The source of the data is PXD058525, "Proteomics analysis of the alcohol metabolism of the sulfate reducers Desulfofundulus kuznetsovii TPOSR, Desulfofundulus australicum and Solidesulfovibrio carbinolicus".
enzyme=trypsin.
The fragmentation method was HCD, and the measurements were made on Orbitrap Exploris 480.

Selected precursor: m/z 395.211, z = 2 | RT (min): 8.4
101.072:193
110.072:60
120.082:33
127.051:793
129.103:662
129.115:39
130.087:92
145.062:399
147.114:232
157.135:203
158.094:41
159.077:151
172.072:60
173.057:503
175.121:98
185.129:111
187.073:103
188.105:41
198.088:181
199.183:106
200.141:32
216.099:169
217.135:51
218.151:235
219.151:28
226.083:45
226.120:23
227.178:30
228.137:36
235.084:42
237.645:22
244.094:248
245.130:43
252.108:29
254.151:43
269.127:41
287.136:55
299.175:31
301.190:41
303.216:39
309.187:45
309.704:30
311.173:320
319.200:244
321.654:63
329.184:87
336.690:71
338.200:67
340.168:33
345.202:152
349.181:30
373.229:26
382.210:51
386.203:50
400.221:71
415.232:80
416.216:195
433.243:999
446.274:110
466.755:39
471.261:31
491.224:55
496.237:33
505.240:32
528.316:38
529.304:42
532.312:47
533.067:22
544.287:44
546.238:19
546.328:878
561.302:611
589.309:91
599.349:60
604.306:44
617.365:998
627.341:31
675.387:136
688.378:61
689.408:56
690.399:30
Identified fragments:
ion	m/z
y_1 +K	147.114
y_2 +A	218.151
y_3 +T	319.200
y_4 +N	433.243
y_5 +L	546.328
y_6 +A	617.365
y_6(2+)	309.187
b_2 +GD	173.057
b_3 +A	244.094
y_1-H2O	129.103
y_1-NH3	130.087
y_2-H2O	200.141
y_3-H2O	301.190
y_4-H2O	415.232
y_4-NH3	416.216
y_5-H2O	528.316
y_5-NH3	529.304
y_6-H2O	599.349
b_3-H2O	226.083
a_2	145.062
a_3	216.099
parent-H2O(2+)	386.203
internal AL-CO	157.135
internal DA-CO	159.077
internal AL	185.129
internal DA	187.073
internal LN	228.137
internal NTA-H2O	269.127
internal NTA	287.136
internal ALN	299.175
internal LNT-H2O	311.173
internal LNT	329.184
internal ALNT	400.221
Proposed peptide: GDALNTAK - almost certain, 99%
Mods: none
Backbone bonds with an ion: 6 of 7
Source protein: Cyclic pyranopterin monophosphate synthase (moaC, A0A4P6I108)
Position in protein: 53-60
Stretches of unproven order: G1-D2